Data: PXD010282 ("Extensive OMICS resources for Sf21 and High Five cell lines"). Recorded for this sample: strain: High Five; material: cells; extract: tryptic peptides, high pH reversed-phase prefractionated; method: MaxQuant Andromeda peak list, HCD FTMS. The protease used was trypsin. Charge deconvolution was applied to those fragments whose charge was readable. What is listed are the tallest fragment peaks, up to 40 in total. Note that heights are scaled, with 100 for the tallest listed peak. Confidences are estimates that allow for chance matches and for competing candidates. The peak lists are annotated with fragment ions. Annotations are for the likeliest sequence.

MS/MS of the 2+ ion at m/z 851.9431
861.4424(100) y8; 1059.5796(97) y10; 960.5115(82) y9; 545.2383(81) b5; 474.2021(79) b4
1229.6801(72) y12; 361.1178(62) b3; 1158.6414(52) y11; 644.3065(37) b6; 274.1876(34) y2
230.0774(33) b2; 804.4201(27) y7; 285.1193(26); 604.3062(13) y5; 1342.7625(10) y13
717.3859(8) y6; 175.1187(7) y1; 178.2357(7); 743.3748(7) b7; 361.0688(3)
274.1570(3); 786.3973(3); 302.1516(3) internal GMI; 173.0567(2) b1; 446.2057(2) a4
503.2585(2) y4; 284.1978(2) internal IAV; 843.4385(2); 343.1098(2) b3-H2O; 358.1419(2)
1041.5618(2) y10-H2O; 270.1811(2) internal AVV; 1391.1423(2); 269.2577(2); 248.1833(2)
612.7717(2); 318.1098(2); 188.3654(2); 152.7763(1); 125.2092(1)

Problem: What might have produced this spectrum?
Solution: {"(carb)-EGMIAVVVGSITNDVR": "90%"}

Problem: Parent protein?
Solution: Large ribosomal subunit protein eL18 (LOC113498215, A0A7E5W030, Trichoplusia ni), residues 601 to 616.

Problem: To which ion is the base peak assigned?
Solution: It is y8 at m/z 861.4424: the last 8 residues (GSITNDVR), charge 1+.